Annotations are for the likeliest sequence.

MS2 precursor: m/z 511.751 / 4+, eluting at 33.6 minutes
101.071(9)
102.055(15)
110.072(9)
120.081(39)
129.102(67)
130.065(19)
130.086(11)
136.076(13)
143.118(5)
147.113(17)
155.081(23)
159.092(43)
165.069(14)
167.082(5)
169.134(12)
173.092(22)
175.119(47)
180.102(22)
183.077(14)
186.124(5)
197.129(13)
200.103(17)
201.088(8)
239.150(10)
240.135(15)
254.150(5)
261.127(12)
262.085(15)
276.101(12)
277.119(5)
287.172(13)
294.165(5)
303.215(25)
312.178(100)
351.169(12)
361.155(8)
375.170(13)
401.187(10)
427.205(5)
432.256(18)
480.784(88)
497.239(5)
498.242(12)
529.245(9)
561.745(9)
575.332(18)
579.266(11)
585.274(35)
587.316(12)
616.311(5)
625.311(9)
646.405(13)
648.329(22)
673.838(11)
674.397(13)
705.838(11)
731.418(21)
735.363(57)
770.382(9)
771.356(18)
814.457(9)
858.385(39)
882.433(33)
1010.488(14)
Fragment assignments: y_1 at 175.119; y_2 at 303.215; y_3 at 432.256; y_5 at 648.329; y_6 at 735.363; y_7 at 882.433; y_8 at 1010.488; y_9++ at 579.266; y_12++ at 705.838; y_8-NH3++ at 497.239; y_12-CH4SO++ at 673.838; b_2-H2O at 239.150; b_2-NH3 at 240.135; b_2-H2O++ at 120.081; b_5-H2O at 616.311; b_7-H2O at 770.382; a_1 at 101.071; int PGV at 254.150; int VM[Oxidation]Q at 375.170; int PGVM[Oxidation] at 401.187; int PGVM[Oxidation]Q at 529.245; immonium E at 102.055
Suggested sequence: QKFETPGVM[Oxidation]QFSSEEKR
How sure: 0.99
Monoisotopic mass: 2042.9731 Da
Intensity explained: 32%
Bonds covered: 9 of 16
Observed mass: 2042.975 Da
Residues the ladder does not order: Q1-T5, P6-V8, S13-E14
Looks chimeric with: AQIM[Oxidation]NVSWSADHR/3 at m/z 510.91, with b_2 at 200.103; y_2 at 312.178; y_3 at 427.205; y_4 at 498.242; y_5 at 585.274; y_6 at 771.356; y_7 at 858.385

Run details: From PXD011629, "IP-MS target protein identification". Recorded for this sample: material: SDS-PAGE gel band of immunoprecipitate; treatment: immunoprecipitation with monoclonal antibody; extract: antibody pull-down, in-gel digest. The peptides come from proteins digested with trypsin. Fragmentation by HCD.